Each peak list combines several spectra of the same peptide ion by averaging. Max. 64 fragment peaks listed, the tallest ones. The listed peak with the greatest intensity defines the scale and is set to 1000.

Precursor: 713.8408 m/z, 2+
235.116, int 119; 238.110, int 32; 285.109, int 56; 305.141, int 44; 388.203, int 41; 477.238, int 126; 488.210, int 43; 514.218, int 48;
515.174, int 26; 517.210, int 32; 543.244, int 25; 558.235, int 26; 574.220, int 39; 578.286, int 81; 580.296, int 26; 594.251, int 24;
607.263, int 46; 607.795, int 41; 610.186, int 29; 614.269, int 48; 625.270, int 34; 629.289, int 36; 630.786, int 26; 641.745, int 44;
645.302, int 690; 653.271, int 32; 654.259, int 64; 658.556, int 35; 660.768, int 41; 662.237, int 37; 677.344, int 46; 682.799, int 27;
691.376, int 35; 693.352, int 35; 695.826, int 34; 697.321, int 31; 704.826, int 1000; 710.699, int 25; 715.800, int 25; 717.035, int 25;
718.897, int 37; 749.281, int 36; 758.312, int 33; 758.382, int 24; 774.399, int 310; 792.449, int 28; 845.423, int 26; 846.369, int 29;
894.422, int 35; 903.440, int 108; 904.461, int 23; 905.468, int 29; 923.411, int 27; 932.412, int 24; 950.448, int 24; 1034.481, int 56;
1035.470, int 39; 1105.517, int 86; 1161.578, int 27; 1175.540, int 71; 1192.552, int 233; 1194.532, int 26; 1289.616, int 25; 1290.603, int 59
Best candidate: HPSAMEPVTSSQR
Probability correct: 99%
Lower-ranked matches: none in contention
Modified residues: none; Molecular formula: C58H95N19O21S; Calculated mass: 1425.6671 Da
Explained peaks:
235.12,b2+
477.24,y4+
578.29,y5+
625.27,a6+
645.30,y12++
653.27,b6+
677.34,y6+
704.83,precursor-H2O++
774.40,y7+
903.44,y8+
932.41,b9-H2O+
950.45,b9+
1034.48,y9+
1035.47,y9+ 13C
1105.52,y10+
1175.54,y11-NH3+
1192.55,y11+
1289.62,y12+

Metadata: The biological source of the sample is Zea mays. Precursor fragmentation: CID.